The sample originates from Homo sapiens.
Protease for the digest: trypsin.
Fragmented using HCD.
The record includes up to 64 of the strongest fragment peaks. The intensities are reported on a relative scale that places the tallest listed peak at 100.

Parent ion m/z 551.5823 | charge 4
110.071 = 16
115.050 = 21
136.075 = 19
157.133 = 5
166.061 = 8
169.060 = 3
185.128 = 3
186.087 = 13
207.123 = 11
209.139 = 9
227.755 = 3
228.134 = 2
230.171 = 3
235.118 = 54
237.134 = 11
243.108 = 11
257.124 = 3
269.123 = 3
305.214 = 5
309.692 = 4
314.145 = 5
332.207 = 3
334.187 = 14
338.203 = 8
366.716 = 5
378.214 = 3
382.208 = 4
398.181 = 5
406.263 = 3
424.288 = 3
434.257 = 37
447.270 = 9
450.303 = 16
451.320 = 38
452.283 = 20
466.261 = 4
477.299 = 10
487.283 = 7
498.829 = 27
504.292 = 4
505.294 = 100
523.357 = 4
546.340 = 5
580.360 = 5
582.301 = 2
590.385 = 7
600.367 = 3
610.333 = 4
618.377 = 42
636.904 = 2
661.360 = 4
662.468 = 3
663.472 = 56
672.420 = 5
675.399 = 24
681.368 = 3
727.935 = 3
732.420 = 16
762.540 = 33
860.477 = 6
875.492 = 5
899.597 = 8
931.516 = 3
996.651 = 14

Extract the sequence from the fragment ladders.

The neutral mass calculated from the precursor m/z 551.5823 and charge 4+ is 2202.300 Da.

Stepping through the y ions from the C-terminus, beginning from water plus a proton (19.018):
y1 451.320: +432.302 = K(+304.21)
y3 663.472: +212.152 = maybe L/I + V; order not shown
y4 762.540: +99.068 = V
y5 899.597: +137.057 = H
y6 996.651: +97.054 = P
Last y -> MH+ (whole peptide): 1206.66 = a gap, not read here

Stepping through the b ions from the N-terminus, beginning from a proton (1.007):
b1 434.257: +433.250 = E with the terminal +304.21
b2 505.294: +71.037 = A
b3 618.377: +113.083 = L/I
b4 675.399: +57.022 = G
b5 732.420: +57.021 = G
b6 860.477: +128.057 = Q
b7 931.516: +71.039 = A

From b 931.516, y 996.651 and the neutral mass: 276.15 = maybe L/I + Y; order not shown

That gives [TMTpro]-EALGGQA[276.15 Da]PHV[212.152 Da]K[TMTpro]; these steps do not settle the rest. I and L are not distinguished.

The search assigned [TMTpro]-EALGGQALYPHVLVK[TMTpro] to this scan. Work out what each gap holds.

LY accounts for the 276.15 gap (calc. 276.147).
LV accounts for the 212.152 gap (calc. 212.152).
Peptide mass: 2202.302 Da (calculated).

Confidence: firm, 99%
Fragment assignments: {"b2": 505.29, "y3": 663.47, "internal-PH": 235.12, "b3": 618.38, "y1": 451.32, "b1": 434.26, "y4": 762.54, "y6^2+": 498.83, "b4": 675.40, "internal-GG": 115.05, "immonium Y": 136.08, "b5": 732.42, "immonium H": 110.07, "y5^2+": 450.30, "internal-PHV": 334.19, "y6": 996.65, "internal-GQ": 186.09, "internal-GGQ": 243.11, "internal-HV": 237.13, "internal-PH-28": 207.12, "a2": 477.30, "internal-HV-28": 209.14, "internal-PHVL": 447.27, "y5": 899.60, "a3": 590.39, "b2-18": 487.28, "b6": 860.48, "y9^2+": 672.42, "y7^2+": 580.36, "whole tag": 305.21, "internal-AL-28": 157.13, "internal-YPH": 398.18, "internal-PHVLV": 546.34, "internal-GGQA": 314.15, "a1": 406.26, "internal-GQA": 257.12, "b7": 931.52, "internal-AL": 185.13, "y10-17^2+": 727.94, "b3-18": 600.37, "internal-LGG": 228.13, "y8^2+": 636.90}